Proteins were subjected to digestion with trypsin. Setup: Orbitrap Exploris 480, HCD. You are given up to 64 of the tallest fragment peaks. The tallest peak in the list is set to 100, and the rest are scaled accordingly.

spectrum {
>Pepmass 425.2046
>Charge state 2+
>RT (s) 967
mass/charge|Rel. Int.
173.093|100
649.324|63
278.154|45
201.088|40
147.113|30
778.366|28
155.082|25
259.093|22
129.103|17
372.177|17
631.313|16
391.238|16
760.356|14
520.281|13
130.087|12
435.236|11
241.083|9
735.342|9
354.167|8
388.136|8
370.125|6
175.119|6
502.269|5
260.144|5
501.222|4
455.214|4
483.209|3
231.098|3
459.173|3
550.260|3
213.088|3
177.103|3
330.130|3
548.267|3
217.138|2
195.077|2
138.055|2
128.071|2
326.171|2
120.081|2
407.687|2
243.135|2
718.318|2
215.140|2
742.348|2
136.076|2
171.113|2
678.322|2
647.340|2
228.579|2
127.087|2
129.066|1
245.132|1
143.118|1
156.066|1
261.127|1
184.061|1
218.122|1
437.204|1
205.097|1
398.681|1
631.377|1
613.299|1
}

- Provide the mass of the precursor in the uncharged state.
  The calculation (m/z − 1.00728) × 2 returns 848.395 Da.

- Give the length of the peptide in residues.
  Its length is 7 residues.

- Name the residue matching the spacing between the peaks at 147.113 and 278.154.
  They sit 131.041 apart, and that matches methionine (M) (residue mass 131.040).

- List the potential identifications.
  AEEEIMK [99%]

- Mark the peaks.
  - y1-18, 129.103
- y1-17, 130.087
- y1, 147.113
- a2, 173.093
- b2, 201.088
- int. EI-28, 215.140
- int. IM-28, 217.138
- int. EE-28, 231.098
- int. EE-18, 241.083
- int. EI, 243.135
- int. IM, 245.132
- int. EE, 259.093
- y2-18, 260.144
- y2-17, 261.127
- y2, 278.154
- b3, 330.130
- int. EEI-18, 354.167
- int. EEE-18, 370.125
- int. EEI, 372.177
- int. EEE, 388.136
- y3, 391.238
- b4, 459.173
- int. EEEI, 501.222
- y4-18, 502.269
- y4, 520.281
- y5-18, 631.313
- y5, 649.324
- y6-18, 760.356
- y6, 778.366